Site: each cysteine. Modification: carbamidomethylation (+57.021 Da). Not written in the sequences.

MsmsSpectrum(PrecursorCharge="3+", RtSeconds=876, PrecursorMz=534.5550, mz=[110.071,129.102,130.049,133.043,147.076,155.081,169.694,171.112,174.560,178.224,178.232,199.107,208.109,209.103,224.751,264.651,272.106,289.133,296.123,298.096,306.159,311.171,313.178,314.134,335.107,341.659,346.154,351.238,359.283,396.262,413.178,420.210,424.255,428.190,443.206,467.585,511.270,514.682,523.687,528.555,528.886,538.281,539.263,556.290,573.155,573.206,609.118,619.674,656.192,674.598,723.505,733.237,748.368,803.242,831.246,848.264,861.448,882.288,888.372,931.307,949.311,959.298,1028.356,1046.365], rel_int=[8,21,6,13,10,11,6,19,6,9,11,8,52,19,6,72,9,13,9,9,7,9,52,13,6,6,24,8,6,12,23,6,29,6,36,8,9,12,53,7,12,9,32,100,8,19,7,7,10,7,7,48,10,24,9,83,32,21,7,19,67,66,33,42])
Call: CKGPLPTDCCHEQ (confidence 0.99)
PTMs: only the fixed ones
Mass error: -0.0 ppm
Explained intensity: 58%
Protein match: Receptor tyrosine-protein kinase erbB-2 (ERBB2, P04626)
Protein positions: 227-239
Taxon: Homo sapiens
Observed mass: 1600.643 Da
Specificity: one end was not made by the enzyme
Order not shown by the fragments: C1-K2, H11-E12
Marked peaks:
- 147.076: y_1
- 413.178: y_3
- 573.206: y_4
- 733.237: y_5
- 848.264: y_6
- 949.311: y_7
- 1046.365: y_8
- 523.687: y_8²⁺
- 289.133: b_2
- 346.154: b_3
- 443.206: b_4
- 556.290: b_5
- 130.049: y_1-NH3
- 831.246: y_6-NH3
- 931.307: y_7-H2O
- 1028.356: y_8-H2O
- 514.682: y_8-H2O²⁺
- 272.106: b_2-NH3
- 538.281: b_5-H2O
- 539.263: b_5-NH3
- 133.043: a_1
- 528.555: prec-H2O³⁺
- 155.081: internal-GP
- 171.112: internal-PT-CO
- 199.107: internal-PT
- 296.123: internal-PTD-H2O
- 298.096: internal-CH
- 314.134: internal-PTD
- 396.262: internal-KGPL
- 573.155: internal-DCCH
- 110.071: Imm-H
- 528.886: prec-H2O³⁺ 13C

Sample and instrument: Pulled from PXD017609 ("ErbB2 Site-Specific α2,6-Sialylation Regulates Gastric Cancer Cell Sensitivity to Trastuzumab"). organism=Homo sapiens. Experimental condition: material: ErbB2 immunoprecipitate, gel band. Peptides were generated by digestion with trypsin. Recorded with HCD fragmentation (instrument: Orbitrap Fusion).